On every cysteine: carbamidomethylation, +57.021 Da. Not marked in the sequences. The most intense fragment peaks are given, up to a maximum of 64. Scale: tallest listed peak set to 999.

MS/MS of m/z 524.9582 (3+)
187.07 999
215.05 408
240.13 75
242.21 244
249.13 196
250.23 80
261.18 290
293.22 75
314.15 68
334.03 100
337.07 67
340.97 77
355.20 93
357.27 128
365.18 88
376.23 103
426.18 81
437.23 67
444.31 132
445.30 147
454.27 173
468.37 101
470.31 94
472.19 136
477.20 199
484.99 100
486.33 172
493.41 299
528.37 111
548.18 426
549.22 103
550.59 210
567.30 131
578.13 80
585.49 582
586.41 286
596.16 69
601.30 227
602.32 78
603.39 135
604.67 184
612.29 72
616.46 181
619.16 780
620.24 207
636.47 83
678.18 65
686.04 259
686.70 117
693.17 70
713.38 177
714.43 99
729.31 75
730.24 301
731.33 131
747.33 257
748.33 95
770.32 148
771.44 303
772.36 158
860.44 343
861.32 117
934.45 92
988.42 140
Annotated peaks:
619.16 y5
747.33 y6
988.42 y8
730.24 y12^2+
242.21 b2
472.19 b4
293.22 b5^2+
601.30 y5-18
729.31 y6-18
454.27 b4-18
567.30 b5-18
585.49 b10^2+ or b5
620.24 y5 M+1
748.33 y6 M+1
ID: IKETLIQQSQEQK - 0.95; or IKETLQIQSQEQK - 0.05
Mods: none
Elemental formula: C67H117N19O24
Calculated monoisotopic mass: 1571.8519 Da
Precursor error: +0.6 ppm
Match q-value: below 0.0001

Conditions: Proteins were digested with trypsin. MS2 spectra: HCD, acquired on Orbitrap Fusion. The fragment scans are low resolution (about ±0.5 m/z).